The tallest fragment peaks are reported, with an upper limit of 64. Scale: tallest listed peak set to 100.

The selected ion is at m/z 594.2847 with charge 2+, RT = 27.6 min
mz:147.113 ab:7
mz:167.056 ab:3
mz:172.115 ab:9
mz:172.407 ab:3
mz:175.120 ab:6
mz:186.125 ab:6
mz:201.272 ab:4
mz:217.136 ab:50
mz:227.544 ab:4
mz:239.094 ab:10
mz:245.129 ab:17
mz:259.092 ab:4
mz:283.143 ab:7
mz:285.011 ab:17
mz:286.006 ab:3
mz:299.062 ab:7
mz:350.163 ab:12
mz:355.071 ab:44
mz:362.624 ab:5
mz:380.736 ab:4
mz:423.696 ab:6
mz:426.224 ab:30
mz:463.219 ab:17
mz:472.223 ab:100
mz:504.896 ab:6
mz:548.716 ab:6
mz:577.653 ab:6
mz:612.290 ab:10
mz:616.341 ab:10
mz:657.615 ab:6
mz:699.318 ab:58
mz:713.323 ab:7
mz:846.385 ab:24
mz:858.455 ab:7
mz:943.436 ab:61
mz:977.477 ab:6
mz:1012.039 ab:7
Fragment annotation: 175.120: y1; 426.224: y4; 612.290: y6; 699.318: y7; 350.163: y7++; 846.385: y8; 423.696: y8++; 943.436: y9; 472.223: y9++; 245.129: b2; 463.219: y9-H2O++; 217.136: a2
ID: MLPFSADHGGR
Posterior probability: 99%
Next best: none
Elemental formula: C51H78N16O15S; Precursor error: -0.4 ppm; From protein: Probable alpha,alpha-trehalose-phosphate synthase [UDP-forming] 7 (TPS7, Q9LMI0); Organism: Arabidopsis thaliana; Measured neutral mass: 1186.555 Da; Stretches of unproven order: M1-L2, A6-D7, H8-G10

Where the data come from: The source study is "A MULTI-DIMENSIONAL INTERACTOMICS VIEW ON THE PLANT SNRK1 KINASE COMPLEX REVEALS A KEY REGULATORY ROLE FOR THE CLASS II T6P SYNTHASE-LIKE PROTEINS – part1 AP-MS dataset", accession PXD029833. Sample organism: Arabidopsis thaliana. Proteolytic enzyme: trypsin.